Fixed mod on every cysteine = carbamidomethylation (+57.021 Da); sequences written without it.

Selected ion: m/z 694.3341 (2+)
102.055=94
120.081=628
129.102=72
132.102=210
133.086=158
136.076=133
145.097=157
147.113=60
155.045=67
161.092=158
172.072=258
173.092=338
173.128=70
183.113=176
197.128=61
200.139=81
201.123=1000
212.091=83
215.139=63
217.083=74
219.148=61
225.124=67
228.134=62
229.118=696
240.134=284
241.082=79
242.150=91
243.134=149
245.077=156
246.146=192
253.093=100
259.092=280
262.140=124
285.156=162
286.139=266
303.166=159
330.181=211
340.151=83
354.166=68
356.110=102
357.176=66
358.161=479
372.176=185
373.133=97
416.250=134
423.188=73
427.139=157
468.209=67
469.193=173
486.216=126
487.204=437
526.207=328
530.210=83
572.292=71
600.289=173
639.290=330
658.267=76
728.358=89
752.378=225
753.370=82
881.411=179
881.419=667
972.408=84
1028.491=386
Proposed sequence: DLEELQN(+0.98)EIGNI
Estimated probability: 95%
Modified residues: deamidation on N7
Calculated monoisotopic mass: 1386.6515 Da
Bonds covered: 8 of 11
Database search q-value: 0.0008
Source protein: Tropomyosin (BJF96_g1428, A0A2J8D5W4)
Taxon: Verticillium dahliae
Residues whose order the peaks leave open: D1-L2, Q6-E8
Annotation: 102.055 (E immonium) | 132.102 (y1) | 201.123 (a2) | 228.134 (y2-H2O) | 229.118 (b2) | 246.146 (y2) | 285.156 (y3-H2O) | 286.139 (y3-NH3) | 303.166 (y3) | 340.151 (b3-H2O) | 354.166 (internal LEE-H2O) | 357.176 (internal LQN(+0.98)) | 358.161 (b3) | 372.176 (internal LEE) | 373.133 (internal QN(+0.98)E) | 416.250 (y4) | 469.193 (b4-H2O) | 486.216 (internal ELQN(+0.98)) | 487.204 (b4) | 572.292 (a5) | 600.289 (b5) | 972.408 (b8)

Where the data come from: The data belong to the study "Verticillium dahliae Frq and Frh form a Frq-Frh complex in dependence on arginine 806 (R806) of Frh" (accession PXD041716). Species: Verticillium dahliae JR2. Sample conditions: strain: JR2; material: mycelium; medium: simulated xylem medium; time: 2 days; extract: GFP pull-down eluate. Protein cleavage by trypsin. Data were collected on Q Exactive HF. Fragment m/z values are singly charged equivalents where a charge could be assigned, and as recorded otherwise.